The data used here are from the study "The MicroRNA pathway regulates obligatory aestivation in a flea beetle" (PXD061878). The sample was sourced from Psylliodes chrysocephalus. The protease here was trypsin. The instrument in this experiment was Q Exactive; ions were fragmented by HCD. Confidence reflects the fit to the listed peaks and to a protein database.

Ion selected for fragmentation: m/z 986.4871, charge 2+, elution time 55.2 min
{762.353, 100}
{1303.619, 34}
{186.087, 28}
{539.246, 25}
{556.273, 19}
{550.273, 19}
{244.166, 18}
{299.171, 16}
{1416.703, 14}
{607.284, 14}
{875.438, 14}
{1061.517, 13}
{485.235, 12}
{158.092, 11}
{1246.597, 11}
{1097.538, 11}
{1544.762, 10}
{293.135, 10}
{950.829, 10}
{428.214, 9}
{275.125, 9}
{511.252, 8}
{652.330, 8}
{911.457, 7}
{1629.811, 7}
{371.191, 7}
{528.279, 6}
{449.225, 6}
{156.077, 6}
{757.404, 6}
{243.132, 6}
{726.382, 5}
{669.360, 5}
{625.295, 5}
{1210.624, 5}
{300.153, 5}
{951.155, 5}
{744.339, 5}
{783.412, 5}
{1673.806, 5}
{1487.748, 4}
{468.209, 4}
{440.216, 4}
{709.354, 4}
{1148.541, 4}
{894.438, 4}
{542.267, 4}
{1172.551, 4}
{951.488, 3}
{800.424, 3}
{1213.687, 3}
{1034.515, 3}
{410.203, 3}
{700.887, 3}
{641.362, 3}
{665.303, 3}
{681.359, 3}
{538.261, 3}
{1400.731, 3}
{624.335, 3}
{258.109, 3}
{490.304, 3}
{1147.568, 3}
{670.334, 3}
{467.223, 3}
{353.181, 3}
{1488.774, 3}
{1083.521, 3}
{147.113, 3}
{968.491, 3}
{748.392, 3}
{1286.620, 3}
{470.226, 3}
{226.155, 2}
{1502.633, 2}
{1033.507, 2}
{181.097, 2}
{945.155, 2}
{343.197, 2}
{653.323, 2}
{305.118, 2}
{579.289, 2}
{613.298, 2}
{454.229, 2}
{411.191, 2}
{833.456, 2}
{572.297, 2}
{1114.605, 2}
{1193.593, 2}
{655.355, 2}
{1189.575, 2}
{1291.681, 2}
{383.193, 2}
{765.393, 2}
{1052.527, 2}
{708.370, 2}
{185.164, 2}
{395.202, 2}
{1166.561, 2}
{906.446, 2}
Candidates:
1. [Carbamidomethyl]-GALEGALGGQWIPDTGVHH - 0.40
What each peak is: 762.353 is y(7), 1303.619 is y(12), 186.087 is b(2), 556.273 is b(6), 550.273 is y(5), 299.171 is b(3), 1416.703 is y(13), 607.284 is PDTGVH internal, 875.438 is y(8), 1061.517 is y(9), 485.235 is b(5), 158.092 is a(2), 1246.597 is y(11), 1097.538 is b(11), 1544.762 is y(15), 293.135 is y(2), 428.214 is b(4), 275.125 is y(2)-H2O, 911.457 is b(10), 371.191 is ALEG internal, 528.279 is a(6), 449.225 is y(4), 156.077 is y(1), 243.132 is LE internal, 726.382 is b(8), 669.360 is b(7), 1210.624 is b(12), 300.153 is LEG internal, 744.339 is y(7)-H2O, 1673.806 is y(16), 1487.748 is y(14), 894.438 is b(10)-NH3, 1172.551 is y(10)-NH3, 410.203 is b(4)-H2O, 641.362 is a(7), 665.303 is y(6), 538.261 is b(6)-H2O, 258.109 is EGA internal, 467.223 is b(5)-H2O, 470.226 is PDTGV internal, 1193.593 is b(12)-NH3, 1189.575 is y(10), 765.393 is b(9)-H2O, 708.370 is b(8)-H2O, 395.202 is TGVH internal